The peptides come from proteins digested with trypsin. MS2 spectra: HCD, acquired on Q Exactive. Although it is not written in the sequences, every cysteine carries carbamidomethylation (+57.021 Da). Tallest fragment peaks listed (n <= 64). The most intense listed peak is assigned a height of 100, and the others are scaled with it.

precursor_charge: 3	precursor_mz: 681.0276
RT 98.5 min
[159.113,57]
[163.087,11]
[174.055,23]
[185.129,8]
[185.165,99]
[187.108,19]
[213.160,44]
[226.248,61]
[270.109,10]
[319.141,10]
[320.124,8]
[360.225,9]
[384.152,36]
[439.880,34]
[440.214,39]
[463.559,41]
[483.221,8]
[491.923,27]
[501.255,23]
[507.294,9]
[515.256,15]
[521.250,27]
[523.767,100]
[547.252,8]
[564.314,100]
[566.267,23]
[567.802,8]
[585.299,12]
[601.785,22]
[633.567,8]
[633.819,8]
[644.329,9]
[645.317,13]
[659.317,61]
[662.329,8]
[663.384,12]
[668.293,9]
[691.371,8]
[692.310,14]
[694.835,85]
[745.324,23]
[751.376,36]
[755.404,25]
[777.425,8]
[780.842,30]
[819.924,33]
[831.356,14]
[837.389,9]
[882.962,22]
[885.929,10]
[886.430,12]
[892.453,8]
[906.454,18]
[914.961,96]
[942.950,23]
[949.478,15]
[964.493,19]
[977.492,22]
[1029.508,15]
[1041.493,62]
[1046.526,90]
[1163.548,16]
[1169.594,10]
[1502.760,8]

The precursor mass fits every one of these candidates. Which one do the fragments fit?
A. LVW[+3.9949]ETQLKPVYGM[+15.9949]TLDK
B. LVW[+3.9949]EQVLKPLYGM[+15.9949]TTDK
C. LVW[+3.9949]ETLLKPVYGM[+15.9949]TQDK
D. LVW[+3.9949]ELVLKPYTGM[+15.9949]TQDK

B, LVW[+3.9949]EQVLKPLYGM[+15.9949]TTDK. The b and y ion matches total 5 for A, 12 for B, 5 for C and 5 for D.

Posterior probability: 90%
Peak labels: a_2 = 185.165 | y_15(2+) = 914.961 | y_9 = 1041.493 | b_2 = 213.160 | y_14(2+) = 819.924 | y_9(2+) = 521.250 | y_13(2+) = 755.404 | y_9-CH4SO = 977.492 | y_15-CH4SO(2+) = 882.962 | y_16(2+) = 964.493 | y_15-NH3(2+) = 906.454 | y_7 = 831.356 | y_10(2+) = 585.299 | y_10 = 1169.594 | y_6 = 668.293 | int. VW[+3.9949]EQ = 547.252 | y_12(2+) = 691.371